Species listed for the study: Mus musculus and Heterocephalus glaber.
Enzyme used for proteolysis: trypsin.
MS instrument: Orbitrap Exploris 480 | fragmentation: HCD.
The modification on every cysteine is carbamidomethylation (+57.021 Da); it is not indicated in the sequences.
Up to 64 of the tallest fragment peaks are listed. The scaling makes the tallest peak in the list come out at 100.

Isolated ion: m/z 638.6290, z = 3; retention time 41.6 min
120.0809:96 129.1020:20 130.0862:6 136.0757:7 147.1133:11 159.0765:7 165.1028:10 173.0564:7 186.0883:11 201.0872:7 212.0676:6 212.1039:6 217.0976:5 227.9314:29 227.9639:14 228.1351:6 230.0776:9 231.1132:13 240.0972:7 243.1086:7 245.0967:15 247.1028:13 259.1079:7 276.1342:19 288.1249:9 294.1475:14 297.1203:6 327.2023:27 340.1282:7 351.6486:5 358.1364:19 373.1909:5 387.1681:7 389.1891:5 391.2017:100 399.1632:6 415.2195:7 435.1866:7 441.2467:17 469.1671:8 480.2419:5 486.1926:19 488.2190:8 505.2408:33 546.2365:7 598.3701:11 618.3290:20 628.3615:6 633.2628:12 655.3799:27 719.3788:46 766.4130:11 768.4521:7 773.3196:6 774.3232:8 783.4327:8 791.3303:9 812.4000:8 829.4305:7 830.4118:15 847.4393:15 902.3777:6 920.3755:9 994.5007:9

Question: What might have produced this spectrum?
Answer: DGGQQFSAEFQTLNPM(ox)K [0.99]

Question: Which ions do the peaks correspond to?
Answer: 120.08: F immonium, 129.10: y1-18, 130.09: y1-17, 147.11: y1, 159.08: int SA, 173.06: b2, 186.09: int GQ, 201.09: int AE, 212.07: b3-18, 212.10: int NP, 228.14: int LN, 230.08: b3, 243.11: int GGQ, 245.10: int PM(ox), 276.13: int QF, 294.15: y2, 327.20: y3-64, 340.13: b4-18, 358.14: b4, 373.19: y3-18, 391.20: y3, 415.22: y7-18^2, 435.19: int FSAE, 441.25: y4-64, 469.17: b5-17, 486.19: b5, 488.22: y4-17, 505.24: y4, 618.33: y5, 633.26: b6, 655.38: y6-64, 719.38: y6, 773.32: b8-18, 783.43: y7-64, 791.33: b8, 829.43: y7-18, 830.41: y7-17, 847.44: y7, 902.38: b9-18, 920.38: b9, 994.50: y8

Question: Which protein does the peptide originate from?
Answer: Maleylacetoacetate isomerase (GSTZ1, A0A0N8ESN9, Heterocephalus glaber), residues 93 to 109 (shared; other genes: 1).

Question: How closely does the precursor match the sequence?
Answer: Expected m/z 638.6281; deviation +1.4 ppm.